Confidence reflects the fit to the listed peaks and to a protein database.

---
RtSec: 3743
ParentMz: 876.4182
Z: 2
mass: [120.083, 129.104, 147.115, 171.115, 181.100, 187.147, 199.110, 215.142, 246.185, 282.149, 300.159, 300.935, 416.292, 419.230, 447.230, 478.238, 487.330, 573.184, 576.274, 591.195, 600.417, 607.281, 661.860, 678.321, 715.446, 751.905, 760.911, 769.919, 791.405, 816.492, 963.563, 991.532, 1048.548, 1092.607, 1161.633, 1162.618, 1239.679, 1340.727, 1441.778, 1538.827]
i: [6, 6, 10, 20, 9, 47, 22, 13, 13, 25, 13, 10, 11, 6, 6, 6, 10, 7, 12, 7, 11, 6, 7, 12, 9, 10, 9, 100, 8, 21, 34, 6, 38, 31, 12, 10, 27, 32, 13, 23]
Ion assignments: 147.12 = y(1) | 478.24 = y(4) | 607.28 = y(5) | 678.32 = y(6) | 791.41 = y(7) | 991.53 = y(9) | 1048.55 = y(10) | 1161.63 = y(11) | 591.20 = b(6) | 129.10 = y(1)-H2O | 573.18 = b(6)-H2O
Candidates, best first:
1. SSGDDEIGSLIAEAMEK	99%
Chemical formula: C71H118N18O31S | Cleavages seen: 8 of 16 | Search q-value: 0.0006 | Residues whose order the peaks leave open: S1-E6, S9-L10, A14-E16

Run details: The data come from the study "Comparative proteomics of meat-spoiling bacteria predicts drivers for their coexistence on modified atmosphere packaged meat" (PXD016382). Sample details: material: bacterial cells; medium: meat simulation medium; time: exponential growth phase. Enzyme: trypsin. The instrument was Q Exactive HF-X, and the fragmentation method was HCD.